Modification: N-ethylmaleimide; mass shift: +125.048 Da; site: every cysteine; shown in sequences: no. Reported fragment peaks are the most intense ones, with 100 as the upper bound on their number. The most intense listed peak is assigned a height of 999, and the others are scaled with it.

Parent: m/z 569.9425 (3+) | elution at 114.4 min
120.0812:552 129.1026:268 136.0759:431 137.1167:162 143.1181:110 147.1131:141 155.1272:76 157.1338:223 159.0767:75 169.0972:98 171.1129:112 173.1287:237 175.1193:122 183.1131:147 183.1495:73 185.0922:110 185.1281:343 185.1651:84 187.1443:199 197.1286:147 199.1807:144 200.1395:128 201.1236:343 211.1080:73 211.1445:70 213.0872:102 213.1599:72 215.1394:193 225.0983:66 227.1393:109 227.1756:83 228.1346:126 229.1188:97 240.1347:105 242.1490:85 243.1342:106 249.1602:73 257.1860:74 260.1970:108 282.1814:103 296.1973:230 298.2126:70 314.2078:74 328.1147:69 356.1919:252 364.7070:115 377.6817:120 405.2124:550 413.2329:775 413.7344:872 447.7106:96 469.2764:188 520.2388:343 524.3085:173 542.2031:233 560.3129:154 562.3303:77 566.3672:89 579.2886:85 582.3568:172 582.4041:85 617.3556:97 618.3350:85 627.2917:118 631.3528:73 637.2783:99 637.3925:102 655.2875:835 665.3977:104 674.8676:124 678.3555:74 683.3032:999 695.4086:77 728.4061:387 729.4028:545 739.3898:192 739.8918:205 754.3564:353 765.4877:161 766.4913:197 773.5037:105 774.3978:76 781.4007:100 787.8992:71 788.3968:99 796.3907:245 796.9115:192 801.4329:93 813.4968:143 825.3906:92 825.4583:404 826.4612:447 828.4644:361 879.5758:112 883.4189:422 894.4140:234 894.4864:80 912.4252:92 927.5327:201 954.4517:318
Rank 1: HSMEGLVASLYDYGR[Label:13C(6)15N(4)] - confident
Mods: a heavy SILAC label on R15; Elemental formula: C68[13C]6H112N16[15N]4O24S; Monoisotopic mass: 1706.7962 Da; Error: +5.6 ppm; Intensity explained: 31%; Bonds covered: 11 of 14; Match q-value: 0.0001; Observed mass: 1706.806 Da; Residues the ladder does not order: H1-S2, M3-G5
Identified fragments: 136.0759 -> imm Y, 185.1281 -> y1, 225.0983 -> b2, 242.1490 -> y2, 377.6817 -> b7(2+), 405.2124 -> y3, 447.7106 -> b9-H2O(2+), 520.2388 -> y4, 542.2031 -> b5, 627.2917 -> a6, 637.2783 -> b6-H2O, 655.2875 -> b6, 683.3032 -> y5, 754.3564 -> b7, 796.3907 -> y6, 825.3906 -> b8, 883.4189 -> y7, 894.4140 -> b9-H2O, 912.4252 -> b9, 954.4517 -> y8

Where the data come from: This one is from Drosophila melanogaster. Experimental condition: strain: S2R+; material: cells; silac mix: Hakai knockdown (heavy) vs lacZ control knockdown (light), forward. Proteins were cut into peptides with trypsin. Precursors were fragmented using HCD; instrument: Q Exactive Plus.